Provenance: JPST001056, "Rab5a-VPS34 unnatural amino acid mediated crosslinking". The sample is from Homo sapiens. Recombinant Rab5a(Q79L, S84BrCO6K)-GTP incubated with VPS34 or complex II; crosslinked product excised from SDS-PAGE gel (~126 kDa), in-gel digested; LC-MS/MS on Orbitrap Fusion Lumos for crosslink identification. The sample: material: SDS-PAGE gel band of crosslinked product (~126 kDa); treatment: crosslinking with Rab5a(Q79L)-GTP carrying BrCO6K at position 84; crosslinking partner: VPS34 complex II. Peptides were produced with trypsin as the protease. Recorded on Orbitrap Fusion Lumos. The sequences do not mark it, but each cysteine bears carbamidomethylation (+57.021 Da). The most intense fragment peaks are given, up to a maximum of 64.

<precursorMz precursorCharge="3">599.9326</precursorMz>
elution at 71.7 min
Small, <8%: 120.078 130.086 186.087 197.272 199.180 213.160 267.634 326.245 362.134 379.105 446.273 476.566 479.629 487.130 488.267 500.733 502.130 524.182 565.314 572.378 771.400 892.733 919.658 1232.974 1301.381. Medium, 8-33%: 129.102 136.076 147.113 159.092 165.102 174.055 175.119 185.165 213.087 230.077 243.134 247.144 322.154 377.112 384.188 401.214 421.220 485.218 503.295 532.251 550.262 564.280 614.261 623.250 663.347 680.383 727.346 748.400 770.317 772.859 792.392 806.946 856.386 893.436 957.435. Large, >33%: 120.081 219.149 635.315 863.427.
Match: FVDGGM[+15.9949]FATELEYM[+15.9949]R
Conf.: 99%
Modifications: oxidation on M6 and oxidation on M14; Molecular formula: C79H116N18O26S2; Monoisotopic mass: 1796.7750 Da; Precursor mass error: +0.6 ppm; Intensity explained: 52%; Backbone bonds with an ion: 10 of 14; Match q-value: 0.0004; Protein match: Phosphoinositide 3-kinase regulatory subunit 4 (PIK3R4, Q99570); Location: 202-216; Taxon: Homo sapiens; Observed mass: 1796.776 Da
Fragment ions:
- immonium F, 120.081
- a2, 219.149
- y7-CH4SO, 893.436
- y5, 727.346
- y7, 957.435
- y4-CH4SO, 550.262
- y4, 614.261
- y5-CH4SO, 663.347
- y3, 485.218
- y1, 175.119
- y3-CH4SO, 421.220
- DGG internal, 230.077
- b6, 623.250
- immonium Y, 136.076
- y6-CH4SO, 792.392
- y6, 856.386
- b2, 247.144
- DGGM[+15.9949] internal, 377.112
- y2, 322.154
- b7, 770.317